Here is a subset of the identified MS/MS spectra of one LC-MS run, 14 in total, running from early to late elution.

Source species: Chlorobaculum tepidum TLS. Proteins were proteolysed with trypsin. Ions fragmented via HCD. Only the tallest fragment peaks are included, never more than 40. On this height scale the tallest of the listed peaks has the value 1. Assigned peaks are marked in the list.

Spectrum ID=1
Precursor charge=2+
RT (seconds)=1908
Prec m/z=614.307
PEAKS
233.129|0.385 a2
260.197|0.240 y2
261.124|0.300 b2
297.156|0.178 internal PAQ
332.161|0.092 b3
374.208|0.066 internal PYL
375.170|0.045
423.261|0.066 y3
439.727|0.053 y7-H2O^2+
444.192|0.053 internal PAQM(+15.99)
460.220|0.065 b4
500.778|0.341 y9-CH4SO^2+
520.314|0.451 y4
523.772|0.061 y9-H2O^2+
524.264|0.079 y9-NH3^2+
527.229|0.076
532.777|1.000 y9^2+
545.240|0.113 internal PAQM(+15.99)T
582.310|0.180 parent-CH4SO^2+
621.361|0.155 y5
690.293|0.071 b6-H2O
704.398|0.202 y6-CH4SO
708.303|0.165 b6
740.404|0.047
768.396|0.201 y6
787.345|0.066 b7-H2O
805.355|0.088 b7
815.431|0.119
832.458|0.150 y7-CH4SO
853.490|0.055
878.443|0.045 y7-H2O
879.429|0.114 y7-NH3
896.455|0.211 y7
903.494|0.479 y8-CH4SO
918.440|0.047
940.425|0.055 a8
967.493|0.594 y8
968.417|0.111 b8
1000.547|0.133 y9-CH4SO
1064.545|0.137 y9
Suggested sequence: YPAQM(+15.99)TPYLK (confidence 0.99)
Mods: oxidation on M5

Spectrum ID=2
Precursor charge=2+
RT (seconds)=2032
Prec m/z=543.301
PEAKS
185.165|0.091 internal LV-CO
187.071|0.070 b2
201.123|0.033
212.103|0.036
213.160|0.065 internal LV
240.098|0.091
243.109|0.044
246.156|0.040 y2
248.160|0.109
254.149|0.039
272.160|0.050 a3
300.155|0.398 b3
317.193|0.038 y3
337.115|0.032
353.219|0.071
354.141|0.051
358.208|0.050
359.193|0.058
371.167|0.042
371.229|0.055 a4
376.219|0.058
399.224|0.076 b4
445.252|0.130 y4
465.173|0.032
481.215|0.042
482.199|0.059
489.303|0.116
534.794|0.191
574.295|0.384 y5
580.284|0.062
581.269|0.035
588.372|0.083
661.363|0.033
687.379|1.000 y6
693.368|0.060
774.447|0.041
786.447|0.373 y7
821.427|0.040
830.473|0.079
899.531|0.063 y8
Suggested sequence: ADLVIEQAAR (confidence 0.99)
Mods: none

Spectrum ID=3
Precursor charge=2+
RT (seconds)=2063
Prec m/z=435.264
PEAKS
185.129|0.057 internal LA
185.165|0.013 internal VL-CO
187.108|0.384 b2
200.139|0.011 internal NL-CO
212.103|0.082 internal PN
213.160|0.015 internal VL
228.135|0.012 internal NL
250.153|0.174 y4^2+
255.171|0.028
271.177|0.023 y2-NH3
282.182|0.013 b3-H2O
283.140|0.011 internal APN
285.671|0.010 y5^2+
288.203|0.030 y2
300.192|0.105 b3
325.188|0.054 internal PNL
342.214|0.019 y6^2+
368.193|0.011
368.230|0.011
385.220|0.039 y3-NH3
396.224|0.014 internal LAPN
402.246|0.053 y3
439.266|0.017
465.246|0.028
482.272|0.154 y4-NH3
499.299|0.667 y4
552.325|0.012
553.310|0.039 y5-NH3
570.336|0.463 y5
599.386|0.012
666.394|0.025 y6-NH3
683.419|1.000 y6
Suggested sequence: SVLAPNLR (confidence 0.99)
Mods: none

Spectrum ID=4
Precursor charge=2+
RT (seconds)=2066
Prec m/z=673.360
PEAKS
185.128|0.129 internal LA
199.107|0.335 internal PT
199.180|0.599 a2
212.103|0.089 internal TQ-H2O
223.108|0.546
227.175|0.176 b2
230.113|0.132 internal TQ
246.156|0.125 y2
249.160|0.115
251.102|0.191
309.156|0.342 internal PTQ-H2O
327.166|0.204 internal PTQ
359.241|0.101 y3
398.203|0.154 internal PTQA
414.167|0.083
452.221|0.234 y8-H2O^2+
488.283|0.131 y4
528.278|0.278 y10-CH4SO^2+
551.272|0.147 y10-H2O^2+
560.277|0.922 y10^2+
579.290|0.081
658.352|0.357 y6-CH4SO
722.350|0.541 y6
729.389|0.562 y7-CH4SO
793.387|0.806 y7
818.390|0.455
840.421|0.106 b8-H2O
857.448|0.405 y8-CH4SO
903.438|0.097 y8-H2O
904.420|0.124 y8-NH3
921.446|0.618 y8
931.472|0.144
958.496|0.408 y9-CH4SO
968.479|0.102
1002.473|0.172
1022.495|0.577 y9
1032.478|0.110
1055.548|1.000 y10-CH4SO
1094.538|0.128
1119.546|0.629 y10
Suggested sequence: ILPTQASM(+15.99)ELAR (confidence 0.99)
Mods: oxidation on M8

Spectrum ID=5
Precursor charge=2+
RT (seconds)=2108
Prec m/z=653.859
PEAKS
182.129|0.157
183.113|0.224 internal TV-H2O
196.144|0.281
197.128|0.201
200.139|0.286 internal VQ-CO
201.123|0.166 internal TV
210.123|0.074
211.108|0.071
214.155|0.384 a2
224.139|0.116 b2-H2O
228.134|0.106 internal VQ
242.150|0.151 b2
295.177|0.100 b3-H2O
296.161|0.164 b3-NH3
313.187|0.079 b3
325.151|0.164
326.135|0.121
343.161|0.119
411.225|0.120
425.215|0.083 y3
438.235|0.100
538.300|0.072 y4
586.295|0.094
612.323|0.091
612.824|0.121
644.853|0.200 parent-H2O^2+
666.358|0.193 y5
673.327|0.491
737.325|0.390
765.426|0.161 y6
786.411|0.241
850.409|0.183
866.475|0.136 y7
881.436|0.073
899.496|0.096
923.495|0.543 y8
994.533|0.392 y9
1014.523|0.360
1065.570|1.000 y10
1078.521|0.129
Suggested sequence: QIAAGTVQLYSR (confidence 0.99)
Mods: none

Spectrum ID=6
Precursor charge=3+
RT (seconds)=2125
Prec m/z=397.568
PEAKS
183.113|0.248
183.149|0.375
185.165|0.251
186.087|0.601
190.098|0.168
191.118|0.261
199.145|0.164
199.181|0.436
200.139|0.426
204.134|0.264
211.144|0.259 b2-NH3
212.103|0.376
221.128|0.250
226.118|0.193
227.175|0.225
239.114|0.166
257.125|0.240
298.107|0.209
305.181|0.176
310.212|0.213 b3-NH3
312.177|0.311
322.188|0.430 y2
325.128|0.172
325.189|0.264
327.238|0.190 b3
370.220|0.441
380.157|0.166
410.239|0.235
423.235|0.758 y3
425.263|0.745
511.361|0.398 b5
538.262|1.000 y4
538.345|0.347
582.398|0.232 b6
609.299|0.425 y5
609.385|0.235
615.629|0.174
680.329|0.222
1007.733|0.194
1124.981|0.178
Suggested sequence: KVVIAAADTFR (confidence 0.99)
Mods: none

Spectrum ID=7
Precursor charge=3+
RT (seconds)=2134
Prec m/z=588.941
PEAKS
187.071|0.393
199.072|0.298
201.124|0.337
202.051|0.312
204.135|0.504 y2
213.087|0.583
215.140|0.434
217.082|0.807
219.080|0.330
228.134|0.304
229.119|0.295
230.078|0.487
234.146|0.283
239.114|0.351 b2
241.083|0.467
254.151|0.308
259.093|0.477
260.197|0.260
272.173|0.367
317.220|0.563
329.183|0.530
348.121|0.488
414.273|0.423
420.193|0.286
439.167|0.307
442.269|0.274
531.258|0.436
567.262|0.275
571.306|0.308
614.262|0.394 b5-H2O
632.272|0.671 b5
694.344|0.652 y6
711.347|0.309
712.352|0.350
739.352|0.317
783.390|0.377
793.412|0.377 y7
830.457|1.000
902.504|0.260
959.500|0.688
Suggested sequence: HTYTEPDQVEDFVGK (confidence 0.90)
Mods: none

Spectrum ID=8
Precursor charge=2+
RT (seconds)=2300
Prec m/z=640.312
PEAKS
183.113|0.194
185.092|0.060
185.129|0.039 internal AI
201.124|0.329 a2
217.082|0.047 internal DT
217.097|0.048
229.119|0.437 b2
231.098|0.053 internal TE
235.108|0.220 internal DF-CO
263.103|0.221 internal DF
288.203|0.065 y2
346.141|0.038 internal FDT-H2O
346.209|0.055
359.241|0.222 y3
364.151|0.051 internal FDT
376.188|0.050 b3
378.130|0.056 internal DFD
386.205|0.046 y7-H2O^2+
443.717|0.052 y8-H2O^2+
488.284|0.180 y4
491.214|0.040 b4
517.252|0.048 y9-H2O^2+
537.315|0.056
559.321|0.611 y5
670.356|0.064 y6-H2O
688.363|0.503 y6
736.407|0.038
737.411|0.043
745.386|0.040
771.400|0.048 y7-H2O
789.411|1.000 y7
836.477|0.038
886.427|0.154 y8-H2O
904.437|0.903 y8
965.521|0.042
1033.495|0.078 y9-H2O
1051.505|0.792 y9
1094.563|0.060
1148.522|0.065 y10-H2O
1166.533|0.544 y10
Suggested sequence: LDFDTEAEAIR (confidence 0.99)
Mods: none

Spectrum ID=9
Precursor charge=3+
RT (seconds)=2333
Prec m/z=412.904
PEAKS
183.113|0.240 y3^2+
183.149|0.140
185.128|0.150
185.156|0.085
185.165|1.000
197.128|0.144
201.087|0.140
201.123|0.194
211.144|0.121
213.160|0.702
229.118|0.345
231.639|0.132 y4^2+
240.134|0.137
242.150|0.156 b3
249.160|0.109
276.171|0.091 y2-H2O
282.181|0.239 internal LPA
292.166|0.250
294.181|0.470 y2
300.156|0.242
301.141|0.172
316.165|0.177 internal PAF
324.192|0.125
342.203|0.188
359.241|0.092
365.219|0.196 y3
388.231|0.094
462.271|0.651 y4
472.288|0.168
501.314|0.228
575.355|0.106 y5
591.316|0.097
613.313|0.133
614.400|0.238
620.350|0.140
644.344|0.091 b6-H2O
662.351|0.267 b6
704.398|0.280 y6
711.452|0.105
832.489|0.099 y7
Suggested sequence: AGLYKELPAFK (confidence 0.99)
Mods: none

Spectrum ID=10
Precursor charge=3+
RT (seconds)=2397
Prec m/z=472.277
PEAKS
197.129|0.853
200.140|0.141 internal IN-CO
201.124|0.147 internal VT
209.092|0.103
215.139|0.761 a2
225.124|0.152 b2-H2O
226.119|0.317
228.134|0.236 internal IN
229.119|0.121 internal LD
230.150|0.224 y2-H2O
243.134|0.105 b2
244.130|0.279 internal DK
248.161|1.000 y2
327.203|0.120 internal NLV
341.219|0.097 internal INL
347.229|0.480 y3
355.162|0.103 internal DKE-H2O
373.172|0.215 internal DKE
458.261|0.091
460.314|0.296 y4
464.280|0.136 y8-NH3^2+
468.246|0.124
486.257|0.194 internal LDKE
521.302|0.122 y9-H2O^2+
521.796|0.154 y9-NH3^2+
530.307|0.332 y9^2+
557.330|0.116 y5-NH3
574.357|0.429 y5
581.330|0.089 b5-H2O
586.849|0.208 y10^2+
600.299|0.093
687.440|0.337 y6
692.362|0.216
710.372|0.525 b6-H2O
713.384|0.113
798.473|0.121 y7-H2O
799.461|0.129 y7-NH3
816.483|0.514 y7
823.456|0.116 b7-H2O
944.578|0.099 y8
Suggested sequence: ELLDKEINLVTK (confidence 0.99)
Mods: none

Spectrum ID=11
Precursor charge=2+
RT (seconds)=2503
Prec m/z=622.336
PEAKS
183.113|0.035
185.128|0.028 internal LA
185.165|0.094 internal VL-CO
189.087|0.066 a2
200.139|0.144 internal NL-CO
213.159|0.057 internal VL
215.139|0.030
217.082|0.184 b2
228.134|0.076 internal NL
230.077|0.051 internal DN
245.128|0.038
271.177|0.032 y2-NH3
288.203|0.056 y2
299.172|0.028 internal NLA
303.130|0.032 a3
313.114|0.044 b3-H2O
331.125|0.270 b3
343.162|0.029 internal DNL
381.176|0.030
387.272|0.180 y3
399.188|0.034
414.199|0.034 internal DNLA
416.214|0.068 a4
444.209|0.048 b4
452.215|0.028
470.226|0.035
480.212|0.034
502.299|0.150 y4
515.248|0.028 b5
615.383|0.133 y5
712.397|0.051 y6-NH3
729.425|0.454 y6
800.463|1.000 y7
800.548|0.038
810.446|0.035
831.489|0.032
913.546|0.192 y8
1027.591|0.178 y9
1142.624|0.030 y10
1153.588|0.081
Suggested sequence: TDNLANLDVLR (confidence 0.99)
Mods: none

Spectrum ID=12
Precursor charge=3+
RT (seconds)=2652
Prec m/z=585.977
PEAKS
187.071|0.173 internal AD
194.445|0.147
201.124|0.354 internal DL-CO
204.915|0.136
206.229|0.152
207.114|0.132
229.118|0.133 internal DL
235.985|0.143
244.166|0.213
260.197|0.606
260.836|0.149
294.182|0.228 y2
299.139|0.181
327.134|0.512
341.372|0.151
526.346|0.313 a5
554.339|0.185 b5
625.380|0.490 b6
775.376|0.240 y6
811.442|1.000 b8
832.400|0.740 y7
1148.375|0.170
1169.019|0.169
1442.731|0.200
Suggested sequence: VRLNAAADLGNGYFFK (confidence 0.90)
Mods: none

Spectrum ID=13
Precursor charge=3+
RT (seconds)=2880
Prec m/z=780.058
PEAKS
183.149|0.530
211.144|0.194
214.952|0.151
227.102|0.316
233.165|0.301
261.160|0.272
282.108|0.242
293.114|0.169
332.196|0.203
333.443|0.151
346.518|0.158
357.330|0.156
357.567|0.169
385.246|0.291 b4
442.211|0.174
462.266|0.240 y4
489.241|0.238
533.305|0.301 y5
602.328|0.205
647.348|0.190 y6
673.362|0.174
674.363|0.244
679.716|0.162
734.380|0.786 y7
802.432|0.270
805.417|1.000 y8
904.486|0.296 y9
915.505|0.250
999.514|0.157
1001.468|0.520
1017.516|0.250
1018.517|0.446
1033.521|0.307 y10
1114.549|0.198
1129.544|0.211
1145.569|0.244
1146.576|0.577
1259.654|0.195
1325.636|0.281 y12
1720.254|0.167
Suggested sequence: VALTPEMTGLYEEVASNASTVR (confidence 0.90)
Mods: none

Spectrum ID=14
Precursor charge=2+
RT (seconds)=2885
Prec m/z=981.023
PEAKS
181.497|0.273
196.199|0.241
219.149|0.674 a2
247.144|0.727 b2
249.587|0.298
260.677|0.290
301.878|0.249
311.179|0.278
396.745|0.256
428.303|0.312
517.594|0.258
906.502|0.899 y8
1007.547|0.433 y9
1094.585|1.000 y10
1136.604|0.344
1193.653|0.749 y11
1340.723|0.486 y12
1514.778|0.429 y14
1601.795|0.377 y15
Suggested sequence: VFLSSSFVSTPAVSLYTR (confidence 0.90)
Mods: none